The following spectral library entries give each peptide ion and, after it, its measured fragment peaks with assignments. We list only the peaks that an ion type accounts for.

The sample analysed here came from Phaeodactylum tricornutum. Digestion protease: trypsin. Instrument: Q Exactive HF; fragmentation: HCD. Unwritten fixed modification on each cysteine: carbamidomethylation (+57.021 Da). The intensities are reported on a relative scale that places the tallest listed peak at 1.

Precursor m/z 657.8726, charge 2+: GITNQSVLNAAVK
BEGIN PEAKS
101.072 0.19 <Q immonium>,
129.102 0.72 <y1-H2O>,
130.086 0.35 <y1-NH3>,
143.082 0.07 <int. AA>,
143.118 1.00 <a2>,
147.113 0.68 <y1>,
171.113 0.43 <b2>,
198.087 0.20 <int. TN-H2O>,
215.139 0.49 <int. IT>,
216.098 0.36 <int. TN>,
228.134 0.07 <int. LN>,
242.149 0.07 <int. AAV>,
243.110 0.12 <int. NQ>,
246.182 0.20 <y2>,
254.150 0.12 <b3-H2O>,
257.125 0.20 <int. NAA>,
299.171 0.11 <int. LNA>,
317.218 0.12 <y3>,
368.192 0.08 <b4-H2O>,
386.205 0.09 <b4>,
388.253 0.20 <y4>,
502.298 0.30 <y5>,
615.385 0.54 <y6>,
714.453 0.31 <y7>,
801.481 0.66 <y8>,
912.506 0.08 <y9-NH3>,
929.550 0.18 <y9>,
1043.583 0.07 <y10>
END PEAKS
Confidence: 99%

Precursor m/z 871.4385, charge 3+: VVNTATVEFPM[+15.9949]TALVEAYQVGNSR
BEGIN PEAKS
120.081 0.11 <F immonium>,
136.076 0.15 <Y immonium>,
171.149 0.46 <a2>,
173.129 0.08 <int. TV-CO>,
175.119 0.13 <y1>,
198.087 0.11 <int. NT-H2O>,
199.144 0.30 <b2>,
201.123 0.13 <int. TV>,
216.098 0.28 <int. NT>,
229.118 0.14 <int. VE>,
245.096 0.43 <int. PM[+15.9949]>,
262.151 0.19 <y2>,
287.135 0.09 <int. NTA>,
292.129 0.11 <int. YQ>,
297.158 0.09 <int. VNT-H2O>,
300.157 0.08 <int. VEA>,
313.187 0.16 <b3>,
315.165 0.08 <int. VNT>,
328.132 0.49 <int. PM[+15.9949]T-H2O>,
346.142 0.27 <int. PM[+15.9949]T>,
363.167 0.09 <int. AYQ>,
376.193 0.18 <y3>,
386.201 0.12 <int. VNTA>,
396.225 0.08 <b4-H2O>,
414.236 0.11 <b4>,
417.180 0.23 <int. PM[+15.9949]TA>,
433.215 0.67 <y4>,
467.263 0.16 <b5-H2O>,
485.270 0.16 <b5>,
515.255 0.08 <y5-NH3>,
530.265 0.15 <int. PM[+15.9949]TAL>,
532.283 0.43 <y5>,
568.309 0.20 <b6-H2O>,
586.322 0.11 <b6>,
660.342 0.35 <y6>,
667.379 0.12 <b7-H2O>,
668.364 0.08 <b7-NH3>,
796.415 0.08 <b8-H2O>,
806.376 0.08 <y7-NH3>,
814.430 0.09 <b8>,
823.404 0.63 <y7>,
894.441 0.65 <y8>,
943.489 0.14 <b9-H2O>,
944.476 0.11 <b9-NH3>,
961.502 0.09 <b9>,
1005.467 0.09 <y9-H2O>,
1006.471 0.11 <y9-H2O isotope>,
1023.485 1.00 <y9>,
1122.553 0.61 <y10>,
1235.638 0.42 <y11>,
1306.672 0.12 <y12>,
1407.719 0.12 <y13>,
1587.811 0.09 <y15-CH4SO>
END PEAKS
Confidence: 99%

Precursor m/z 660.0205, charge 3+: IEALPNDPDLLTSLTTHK
BEGIN PEAKS
102.056 0.02 <E immonium>,
110.071 0.13 <H immonium>,
129.102 0.04 <y1-H2O>,
147.113 0.03 <y1>,
157.133 0.07 <int. AL-CO>,
173.091 0.02 <int. EA-CO>,
183.076 0.02 <int. EA-H2O>,
184.108 0.07 <y3-H2O++>,
185.092 0.03 <int. DP-CO>,
185.128 0.02 <int. AL>,
201.087 0.09 <int. EA>,
212.102 0.23 <int. PN>,
213.086 0.13 <int. DP>,
215.139 0.49 <a2>,
230.077 0.04 <int. ND>,
239.113 0.06 <int. TH>,
243.133 1.00 <b2>,
266.160 0.11 <y2-H2O>,
284.171 0.18 <y2>,
314.170 0.65 <b3>,
326.169 0.12 <int. PDL>,
327.129 0.64 <int. PND>,
385.216 0.11 <y3>,
399.259 0.06 <a4>,
427.257 0.02 <b4>,
439.254 0.05 <int. PDLL>,
440.212 0.05 <int. LPND>,
468.251 0.02 <y4-H2O>,
486.263 0.13 <y4>,
539.209 0.19 <int. PNDPD>,
599.349 0.06 <y5>,
613.340 0.07 <y11++>,
652.292 0.09 <int. PNDPDL>,
668.368 0.02 <y6-H2O>,
686.383 0.17 <y6>,
769.412 0.05 <y7-H2O>,
776.401 0.05 <y14++>,
776.904 0.08 <y14++ isotope>,
787.429 0.30 <y7>,
882.499 0.03 <y8-H2O>,
900.513 0.19 <y8>,
1013.596 0.08 <y9>,
1128.614 0.05 <y10>,
1207.660 0.04 <y11-H2O>,
1208.669 0.05 <y11-H2O isotope>,
1225.674 0.29 <y11>,
1340.698 0.05 <y12>,
1454.745 0.04 <y13>
END PEAKS
Confidence: 99%

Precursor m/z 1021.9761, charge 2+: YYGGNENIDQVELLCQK
BEGIN PEAKS
129.103 0.29 <y1-H2O>,
136.076 1.00 <Y immonium>,
147.113 0.11 <y1>,
216.099 0.05 <int. NE-CO>,
221.094 0.06 <int. YG>,
244.094 0.24 <int. NE>,
257.162 0.11 <y2-H2O>,
258.145 0.23 <y2-NH3>,
275.172 0.17 <y2>,
289.097 0.18 <int. CQ>,
299.139 0.64 <a2>,
301.115 0.05 <int. GNE>,
327.133 0.09 <b2>,
358.137 0.11 <int. NEN>,
392.155 0.07 <int. YGGN>,
418.177 0.07 <y3-NH3>,
435.203 0.84 <y3>,
472.205 0.06 <int. ENID>,
538.203 0.08 <b5-NH3>,
548.287 0.48 <y4>,
661.370 0.27 <y5>,
772.404 0.06 <y6-H2O>,
790.420 0.37 <y6>,
889.473 0.10 <y7>,
1000.515 0.06 <y8-NH3>,
1017.538 0.08 <y8>,
1132.562 0.36 <y9>
END PEAKS
Confidence: 99%